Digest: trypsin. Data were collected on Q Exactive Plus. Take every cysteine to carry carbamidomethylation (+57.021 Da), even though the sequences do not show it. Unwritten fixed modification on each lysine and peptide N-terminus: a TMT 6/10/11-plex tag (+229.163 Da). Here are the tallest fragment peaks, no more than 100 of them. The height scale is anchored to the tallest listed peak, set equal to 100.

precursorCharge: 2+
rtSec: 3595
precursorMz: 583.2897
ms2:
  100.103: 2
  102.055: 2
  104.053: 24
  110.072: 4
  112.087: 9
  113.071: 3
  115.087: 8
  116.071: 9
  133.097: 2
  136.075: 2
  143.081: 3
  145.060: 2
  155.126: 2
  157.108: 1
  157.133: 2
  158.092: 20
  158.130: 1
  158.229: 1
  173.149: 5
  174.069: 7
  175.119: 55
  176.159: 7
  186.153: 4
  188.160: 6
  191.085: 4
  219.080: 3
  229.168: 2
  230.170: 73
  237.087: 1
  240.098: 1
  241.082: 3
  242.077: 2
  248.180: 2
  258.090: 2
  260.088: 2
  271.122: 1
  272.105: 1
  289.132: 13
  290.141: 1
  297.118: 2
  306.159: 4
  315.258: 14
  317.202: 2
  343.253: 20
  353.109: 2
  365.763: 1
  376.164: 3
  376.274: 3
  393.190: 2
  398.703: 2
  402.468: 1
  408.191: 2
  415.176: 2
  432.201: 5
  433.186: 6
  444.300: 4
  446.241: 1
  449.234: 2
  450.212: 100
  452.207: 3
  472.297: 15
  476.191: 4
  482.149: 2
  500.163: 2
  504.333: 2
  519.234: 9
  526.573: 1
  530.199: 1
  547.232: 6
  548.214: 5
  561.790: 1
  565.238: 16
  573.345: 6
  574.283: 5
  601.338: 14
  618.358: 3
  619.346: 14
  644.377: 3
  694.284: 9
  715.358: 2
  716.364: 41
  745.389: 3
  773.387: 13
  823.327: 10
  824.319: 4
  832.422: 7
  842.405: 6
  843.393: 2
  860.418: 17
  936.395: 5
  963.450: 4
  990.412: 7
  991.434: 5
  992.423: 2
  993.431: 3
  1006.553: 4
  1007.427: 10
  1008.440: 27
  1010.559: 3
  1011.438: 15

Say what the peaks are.
y1+ 175.119
y2+ 306.159
y3+ 393.190
y4+ 450.212
y5+ 565.238
y6+ 694.284
y7+ 823.327
b1+ 343.253
b2+ 472.297
b3+ 601.338
b4+ 716.364
b5+ 773.387
b6+ 860.418
y1-H2O+ 157.108
y1-NH3+ 158.092
y2-NH3+ 289.132
y3-NH3+ 376.164
y4-H2O+ 432.201
y4-NH3+ 433.186
y5-H2O+ 547.232
y5-NH3+ 548.214
b6-H2O+ 842.405
b6-NH3+ 843.393
a1+ 315.258
a2+ 444.300
a3+ 573.345
a5+ 745.389
a6+ 832.422
p-H2O++ 574.283
internal GS 145.060
internal SM-CO 191.085
internal SM 219.080
internal N(deam)GS-H2O 242.077
internal N(deam)GS 260.088
Imm-E 102.055
Imm-M 104.053
Imm-R-NH3 112.087
tag ion 230.170

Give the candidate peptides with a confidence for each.
IEEN(deam)GSMR
P(correct): 99%

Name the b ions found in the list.
b1, b2, b3, b4, b5 and b6.

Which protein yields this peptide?
Major allergen Equ c 1 (Q95182), residues 50 to 57; the same sequence is also encoded elsewhere (other genes: 4).

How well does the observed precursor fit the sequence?
The calculated m/z equals 583.2897; accordingly, the error equals +0.1 ppm.